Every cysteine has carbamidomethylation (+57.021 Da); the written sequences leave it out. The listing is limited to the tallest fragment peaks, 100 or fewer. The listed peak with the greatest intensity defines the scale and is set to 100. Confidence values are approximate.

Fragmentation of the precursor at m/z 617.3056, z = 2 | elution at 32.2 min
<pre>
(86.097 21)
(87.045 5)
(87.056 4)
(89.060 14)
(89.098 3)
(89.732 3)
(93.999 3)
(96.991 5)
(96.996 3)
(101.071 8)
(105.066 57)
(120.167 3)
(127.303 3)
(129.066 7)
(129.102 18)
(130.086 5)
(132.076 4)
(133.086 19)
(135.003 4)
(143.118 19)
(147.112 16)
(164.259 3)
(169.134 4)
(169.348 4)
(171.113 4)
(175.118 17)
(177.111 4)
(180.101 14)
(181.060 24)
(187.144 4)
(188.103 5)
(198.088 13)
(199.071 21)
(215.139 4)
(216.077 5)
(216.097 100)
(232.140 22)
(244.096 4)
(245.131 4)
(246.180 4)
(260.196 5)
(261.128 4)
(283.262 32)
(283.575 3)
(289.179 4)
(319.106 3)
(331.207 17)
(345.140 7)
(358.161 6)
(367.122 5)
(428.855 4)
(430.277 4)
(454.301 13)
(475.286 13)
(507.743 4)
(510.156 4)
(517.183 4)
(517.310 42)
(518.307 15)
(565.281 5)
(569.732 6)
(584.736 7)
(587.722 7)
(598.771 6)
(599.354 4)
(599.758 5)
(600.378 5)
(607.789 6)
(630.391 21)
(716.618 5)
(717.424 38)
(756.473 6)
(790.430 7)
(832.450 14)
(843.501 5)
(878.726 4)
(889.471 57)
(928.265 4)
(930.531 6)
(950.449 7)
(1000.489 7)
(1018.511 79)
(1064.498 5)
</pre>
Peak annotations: 175.118 y1 +R, 232.140 y2 +G, 331.207 y3 +V, 430.277 y4 +V, 517.310 y5 +S, 630.391 y6 +I, 717.424 y7 +S, 832.450 y8 +D, 889.471 y9 +G, 1018.511 y10 +E, 216.097 b2 +SQ, 345.140 b3 +E, 517.183 b5 +GD, 565.281 y11-NH3²⁺, 198.088 b2-H2O, 199.071 b2-NH3, 188.103 a2, 86.097 immonium L/I, 101.071 immonium Q
Ranking:
1. SQEGDSISVVGR | confident
Monoisotopic mass: 1232.5997 Da
Intensity explained: 50%
Protein match: Carboxypeptidase D (Cpd, O89001)
Location: 613-624
Species: Mus musculus
Neutral mass: 1232.597 Da
Stretches of unproven order: S1-Q2

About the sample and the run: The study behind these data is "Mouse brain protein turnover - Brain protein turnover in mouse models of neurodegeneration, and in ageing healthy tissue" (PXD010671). organism=Mus musculus. Recorded for this sample: medium: heavy lysine (13C6-lysine) diet. Digestion of the proteins employed trypsin. Peptides were fragmented with HCD and the spectra were recorded on Q Exactive.